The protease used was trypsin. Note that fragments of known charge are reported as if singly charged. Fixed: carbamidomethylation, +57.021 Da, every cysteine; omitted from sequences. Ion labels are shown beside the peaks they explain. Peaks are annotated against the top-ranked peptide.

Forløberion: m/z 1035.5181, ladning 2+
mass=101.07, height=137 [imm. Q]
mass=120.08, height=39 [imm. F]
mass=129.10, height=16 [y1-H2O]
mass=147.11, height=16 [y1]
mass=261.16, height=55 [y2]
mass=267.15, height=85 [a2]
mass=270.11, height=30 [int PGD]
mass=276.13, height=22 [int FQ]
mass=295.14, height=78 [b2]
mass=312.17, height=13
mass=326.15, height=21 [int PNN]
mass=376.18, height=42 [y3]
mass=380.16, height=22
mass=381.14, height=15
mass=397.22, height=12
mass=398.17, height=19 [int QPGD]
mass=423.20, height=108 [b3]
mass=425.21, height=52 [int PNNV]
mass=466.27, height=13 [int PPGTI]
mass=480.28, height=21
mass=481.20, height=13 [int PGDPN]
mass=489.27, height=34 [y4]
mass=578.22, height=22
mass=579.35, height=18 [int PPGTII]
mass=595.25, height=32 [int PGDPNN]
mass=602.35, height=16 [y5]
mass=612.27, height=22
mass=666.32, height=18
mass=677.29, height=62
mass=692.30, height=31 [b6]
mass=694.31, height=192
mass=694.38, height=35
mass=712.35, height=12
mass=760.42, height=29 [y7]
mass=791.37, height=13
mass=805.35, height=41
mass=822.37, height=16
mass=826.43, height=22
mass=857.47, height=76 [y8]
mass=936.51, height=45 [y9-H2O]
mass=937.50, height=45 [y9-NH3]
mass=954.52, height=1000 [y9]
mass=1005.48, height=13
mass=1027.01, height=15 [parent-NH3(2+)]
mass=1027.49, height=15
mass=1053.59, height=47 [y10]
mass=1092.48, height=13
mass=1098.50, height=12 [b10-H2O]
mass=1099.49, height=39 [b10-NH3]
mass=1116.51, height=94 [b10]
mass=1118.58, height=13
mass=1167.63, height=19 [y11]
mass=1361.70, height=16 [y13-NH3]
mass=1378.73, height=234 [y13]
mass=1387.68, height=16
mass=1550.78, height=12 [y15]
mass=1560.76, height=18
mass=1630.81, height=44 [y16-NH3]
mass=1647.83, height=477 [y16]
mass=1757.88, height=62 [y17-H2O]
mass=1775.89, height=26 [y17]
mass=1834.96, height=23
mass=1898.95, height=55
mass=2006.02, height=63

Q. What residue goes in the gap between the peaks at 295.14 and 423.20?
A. For a gap of 128.06, the match is glutamine (Q), with residue mass 128.06.

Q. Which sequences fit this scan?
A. FFQPGDPNNVPPGTIIDNK (99%)

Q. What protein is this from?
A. Protein argonaute 4-like (LOC104233311, A0A1U7X5P4, Nicotiana sylvestris), residues 770 to 788 (other genes whose proteins hold it: 4).